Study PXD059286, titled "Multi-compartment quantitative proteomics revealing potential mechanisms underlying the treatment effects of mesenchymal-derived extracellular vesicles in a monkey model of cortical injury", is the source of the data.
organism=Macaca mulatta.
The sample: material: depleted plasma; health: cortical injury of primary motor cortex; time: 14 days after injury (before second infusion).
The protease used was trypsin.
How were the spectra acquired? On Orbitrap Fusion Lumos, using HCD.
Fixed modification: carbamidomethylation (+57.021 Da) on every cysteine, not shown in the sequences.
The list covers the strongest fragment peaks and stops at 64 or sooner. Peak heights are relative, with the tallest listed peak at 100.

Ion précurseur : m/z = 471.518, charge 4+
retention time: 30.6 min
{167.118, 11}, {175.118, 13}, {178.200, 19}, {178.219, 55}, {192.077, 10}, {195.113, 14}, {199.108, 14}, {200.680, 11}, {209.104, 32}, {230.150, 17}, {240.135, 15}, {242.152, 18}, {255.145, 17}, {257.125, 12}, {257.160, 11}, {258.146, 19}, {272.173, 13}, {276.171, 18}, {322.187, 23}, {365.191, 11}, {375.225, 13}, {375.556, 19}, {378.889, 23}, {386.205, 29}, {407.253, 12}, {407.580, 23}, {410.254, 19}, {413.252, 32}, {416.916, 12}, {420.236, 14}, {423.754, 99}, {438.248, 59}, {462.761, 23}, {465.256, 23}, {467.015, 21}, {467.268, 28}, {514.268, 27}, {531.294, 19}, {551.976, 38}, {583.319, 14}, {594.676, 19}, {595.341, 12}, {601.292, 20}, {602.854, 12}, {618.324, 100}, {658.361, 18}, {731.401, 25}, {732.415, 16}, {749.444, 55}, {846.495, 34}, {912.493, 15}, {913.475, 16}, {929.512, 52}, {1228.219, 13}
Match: TKAHIQFKPTLSQQQK
Probability: 99%
Other contenders: none found
Modifications: none
Chemical formula: C84H139N25O24
Explained intensity: 54%
Observed mass: 1882.043 Da
Stretches of unproven order: A3-H4, Q6-K8, P9-T10, Q13-K16
Annotation: 531.294 is y(4) | 618.324 is y(5) | 731.401 is y(6) | 929.512 is y(8) | 465.256 is y(8)++ | 551.976 is y(14)+++ | 594.676 is y(15)+++ | 230.150 is b(2) | 438.248 is b(4) | 276.171 is b(5)++ | 257.160 is y(2)-H2O | 258.146 is y(2)-NH3 | 386.205 is y(3)-NH3 | 514.268 is y(4)-NH3 | 601.292 is y(5)-NH3 | 912.493 is y(8)-NH3 | 658.361 is y(11)-NH3++ | 420.236 is b(4)-H2O | 732.415 is b(13)-NH3++ | 410.254 is a(4) | 467.015 is precursor-H2O++++ | 467.268 is precursor-NH3++++ | 199.108 is internal-PT | 209.104 is internal-AH | 242.152 is internal-IQ | 257.125 is internal-QQ | 322.187 is internal-AHI